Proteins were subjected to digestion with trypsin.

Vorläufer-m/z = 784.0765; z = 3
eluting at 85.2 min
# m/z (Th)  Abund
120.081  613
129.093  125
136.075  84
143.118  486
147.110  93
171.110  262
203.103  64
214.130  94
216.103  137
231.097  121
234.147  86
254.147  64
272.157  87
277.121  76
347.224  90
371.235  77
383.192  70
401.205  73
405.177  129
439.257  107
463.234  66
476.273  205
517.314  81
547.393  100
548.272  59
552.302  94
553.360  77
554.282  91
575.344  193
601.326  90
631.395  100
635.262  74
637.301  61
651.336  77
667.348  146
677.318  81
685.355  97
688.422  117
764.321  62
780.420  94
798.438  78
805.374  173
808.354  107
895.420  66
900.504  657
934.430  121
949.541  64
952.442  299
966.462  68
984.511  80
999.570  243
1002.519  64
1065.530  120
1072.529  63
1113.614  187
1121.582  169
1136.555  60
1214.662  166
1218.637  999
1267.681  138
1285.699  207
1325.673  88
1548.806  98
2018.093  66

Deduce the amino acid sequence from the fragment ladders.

The precursor ion (m/z 784.0765, charge 3+) has a neutral mass of 2349.208 Da.

With water plus a proton (19.018) as the starting point, the y ladder from the C-terminus reads:
y2 234.147: +215.129 = a gap, perhaps K + S
y3 347.224: +113.077 = L/I
y4 476.273: +129.049 = E
y5 575.344: +99.071 = V
y6 688.422: +113.078 = L/I
y8 900.504: +212.082 = a gap, perhaps D + P
y9 999.570: +99.066 = V
y10 1113.614: +114.044 = N
y11 1214.662: +101.048 = T
y12 1285.699: +71.037 = A
Whole peptide (MH+) minus the last y ion: 1064.52 = a gap (residues unknown)

We read the b series from the N-terminus, starting from a proton (1.007):
b2 171.110: +170.103 = a gap, perhaps A + V, or G + L/I
b3 272.157: +101.047 = T
b4 401.205: +129.048 = E
b5 548.272: +147.067 = F
b6 677.318: +129.046 = E
b7 805.374: +128.056 = Q
b8 952.442: +147.068 = F
b9 1065.530: +113.088 = L/I
b10 1136.555: +71.025 = A

That gives [170.103 Da]TEFEQFLATNV[212.082 Da]LVEL[215.129 Da]; these steps do not settle the rest. L = Leu or Ile.

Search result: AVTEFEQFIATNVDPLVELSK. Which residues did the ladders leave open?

The gap of 170.103 is AV, calculated 170.106.
The gap of 212.082 is DP, calculated 212.080.
The gap of 215.129 is SK, calculated 215.127.
The peptide's calculated mass is 2349.210 Da.

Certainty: confident
Identified fragments:
imm. F 120.08
a2 143.12
b2 171.11
int(TE-CO) 203.10
int(TE) 231.10
y2 234.15
b3-H2O 254.15
b3 272.16
y3 347.22
b4-H2O 383.19
b4 401.21
int(FEQ) 405.18
int(PLVE) 439.26
y4 476.27
b5 548.27
y5 575.34
b6 677.32
y6 688.42
b7 805.37
y8 900.50
b8-H2O 934.43
b8 952.44
y9 999.57
b9 1065.53
y10 1113.61
b10 1136.56
y11 1214.66
y12-H2O 1267.68
y12 1285.70